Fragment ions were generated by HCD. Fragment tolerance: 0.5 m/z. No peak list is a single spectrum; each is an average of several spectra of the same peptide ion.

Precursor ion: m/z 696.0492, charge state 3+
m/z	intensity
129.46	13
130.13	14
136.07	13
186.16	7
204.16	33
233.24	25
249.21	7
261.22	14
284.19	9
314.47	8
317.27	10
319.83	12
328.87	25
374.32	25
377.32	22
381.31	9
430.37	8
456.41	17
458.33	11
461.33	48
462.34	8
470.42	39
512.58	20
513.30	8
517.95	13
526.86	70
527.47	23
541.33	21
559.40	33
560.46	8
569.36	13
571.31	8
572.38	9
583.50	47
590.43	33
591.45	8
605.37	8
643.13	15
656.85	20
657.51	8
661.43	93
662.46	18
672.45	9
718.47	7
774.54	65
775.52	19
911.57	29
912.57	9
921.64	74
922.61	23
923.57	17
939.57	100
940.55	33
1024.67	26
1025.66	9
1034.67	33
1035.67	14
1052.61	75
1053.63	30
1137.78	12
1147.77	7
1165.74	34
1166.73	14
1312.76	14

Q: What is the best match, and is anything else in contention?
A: LRDSSPPWLLFIAESGIGK - very high, 99%

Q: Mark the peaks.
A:
| m/z | ion |
|---|---|
| 130.13 | y1-NH3 |
| 186.16 | y2-H2O |
| 204.16 | y2 |
| 317.27 | y3 |
| 328.87 | b6 2+ |
| 374.32 | y4 |
| 377.32 | b7 2+ |
| 461.33 | y5 |
| 462.34 | y5 13C |
| 470.42 | b8 2+ |
| 517.95 | y10 2+ or b9-H2O 2+ |
| 526.86 | b9 2+ |
| 541.33 | b5-H2O |
| 559.40 | b5 |
| 560.46 | b5 13C |
| 572.38 | y6-H2O |
| 583.50 | b10 2+ |
| 590.43 | y6 |
| 591.45 | y6 13C |
| 656.85 | b11 2+ |
| 661.43 | y7 |
| 662.46 | y7 13C |
| 774.54 | y8 |
| 775.52 | y8 13C |
| 911.57 | a8 |
| 921.64 | y9 |
| 922.61 | y9 13C |
| 939.57 | b8 |
| 940.55 | b8 13C |
| 1034.67 | y10 |
| 1035.67 | y10 13C |
| 1052.61 | b9 |
| 1053.63 | b9 13C |
| 1147.77 | y11 |
| 1165.74 | b10 |
| 1166.73 | b10 13C |
| 1312.76 | b11 |

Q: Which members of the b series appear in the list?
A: b5, b6, b7, b8, b9, b10 and b11.

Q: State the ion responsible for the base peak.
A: Identity of m/z 939.57: b8 - the first 8 residues (LRDSSPPW), charge 1+.

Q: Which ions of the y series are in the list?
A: y2, y3, y4, y5, y6, y7, y8, y9, y10 and y11.